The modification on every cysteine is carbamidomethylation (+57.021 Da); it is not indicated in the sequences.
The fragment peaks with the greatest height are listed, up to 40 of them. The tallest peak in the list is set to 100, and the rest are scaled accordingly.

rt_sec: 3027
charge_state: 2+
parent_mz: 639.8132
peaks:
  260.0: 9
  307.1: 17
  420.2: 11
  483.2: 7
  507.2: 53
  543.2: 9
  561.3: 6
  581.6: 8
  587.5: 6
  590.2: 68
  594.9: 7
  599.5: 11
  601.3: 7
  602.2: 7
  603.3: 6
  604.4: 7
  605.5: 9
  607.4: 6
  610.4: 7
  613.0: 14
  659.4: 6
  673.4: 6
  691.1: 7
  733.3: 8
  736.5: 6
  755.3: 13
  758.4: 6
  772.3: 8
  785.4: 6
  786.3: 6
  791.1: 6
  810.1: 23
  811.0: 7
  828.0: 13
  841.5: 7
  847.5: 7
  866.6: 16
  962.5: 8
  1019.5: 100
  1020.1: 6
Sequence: VCGS[Formyl]NLLSICK [0.90]
Calculated mass: 1277.6108 Da; Explained intensity: 57%; Bonds covered: 8 of 10
Peak assignments:
- 260.0: b2
- 307.1: y2
- 420.2: y3
- 507.2: y4
- 590.2: y10^2+
- 602.2: y5-H2O
- 733.3: y6
- 755.3: b7-NH3
- 772.3: b7
- 847.5: y7
- 962.5: y8
- 1019.5: y9

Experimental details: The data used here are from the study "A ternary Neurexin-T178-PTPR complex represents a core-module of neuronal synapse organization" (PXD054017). Species in the dataset: Mus musculus and Rattus norvegicus. The sample: material: brain membrane fraction; treatment: affinity purification with anti-GBRA1; method: Orbitrap Elite, CID top10. The enzyme used for digestion was trypsin. Fragments were measured at unit resolution, so match them within 0.5 m/z.